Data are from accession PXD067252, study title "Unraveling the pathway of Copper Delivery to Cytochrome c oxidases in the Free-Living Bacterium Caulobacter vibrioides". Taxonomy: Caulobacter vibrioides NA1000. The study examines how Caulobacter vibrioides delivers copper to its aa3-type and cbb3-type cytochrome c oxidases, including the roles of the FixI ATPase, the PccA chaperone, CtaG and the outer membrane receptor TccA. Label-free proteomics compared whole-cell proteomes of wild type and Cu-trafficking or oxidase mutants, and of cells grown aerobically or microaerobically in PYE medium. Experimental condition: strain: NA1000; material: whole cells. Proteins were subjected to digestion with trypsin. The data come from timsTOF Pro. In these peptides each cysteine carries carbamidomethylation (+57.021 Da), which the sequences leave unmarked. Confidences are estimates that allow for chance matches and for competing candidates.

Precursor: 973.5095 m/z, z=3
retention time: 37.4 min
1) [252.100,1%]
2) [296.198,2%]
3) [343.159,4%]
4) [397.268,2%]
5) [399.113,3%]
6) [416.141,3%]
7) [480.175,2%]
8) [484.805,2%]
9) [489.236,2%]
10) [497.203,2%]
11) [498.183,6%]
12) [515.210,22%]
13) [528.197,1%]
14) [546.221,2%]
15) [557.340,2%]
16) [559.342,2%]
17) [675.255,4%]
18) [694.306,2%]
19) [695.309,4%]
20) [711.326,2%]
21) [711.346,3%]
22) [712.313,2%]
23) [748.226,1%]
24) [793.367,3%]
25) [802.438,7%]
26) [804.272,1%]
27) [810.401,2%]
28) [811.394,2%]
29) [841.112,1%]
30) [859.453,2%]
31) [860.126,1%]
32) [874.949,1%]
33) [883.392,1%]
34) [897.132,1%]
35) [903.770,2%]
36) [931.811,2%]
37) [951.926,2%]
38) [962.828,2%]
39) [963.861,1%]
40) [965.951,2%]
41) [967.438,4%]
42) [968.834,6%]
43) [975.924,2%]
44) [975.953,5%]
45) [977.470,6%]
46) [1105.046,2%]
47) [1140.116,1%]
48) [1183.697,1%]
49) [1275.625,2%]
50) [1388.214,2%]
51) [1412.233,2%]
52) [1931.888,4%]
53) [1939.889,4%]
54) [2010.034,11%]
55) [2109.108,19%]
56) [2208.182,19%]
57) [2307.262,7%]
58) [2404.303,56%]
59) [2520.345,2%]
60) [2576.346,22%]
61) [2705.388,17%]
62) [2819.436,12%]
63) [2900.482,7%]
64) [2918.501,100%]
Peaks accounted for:
- y17, 2010.034
- y18, 2109.108
- y19, 2208.182
- y20, 2307.262
- y21, 2404.303
- y23, 2576.346
- y23^3, 859.453
- y24, 2705.388
- y25, 2819.436
- b3, 343.159
- b5, 515.210
- b7, 711.326
- b8, 810.401
- b5-H2O, 497.203
- b5-NH3, 498.183
- b7-NH3, 694.306
- b8-NH3, 793.367
- parent, 2918.501
- int(PVV), 296.198
- int(NEGD), 416.141
Peptide matches:
1) VNEGDPVVVDAETQEAWLRPRPDVVK [fairly high]
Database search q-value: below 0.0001
Observed mass: 2917.507 Da
Order not fixed by the main ion series: G4-D5, D10-K26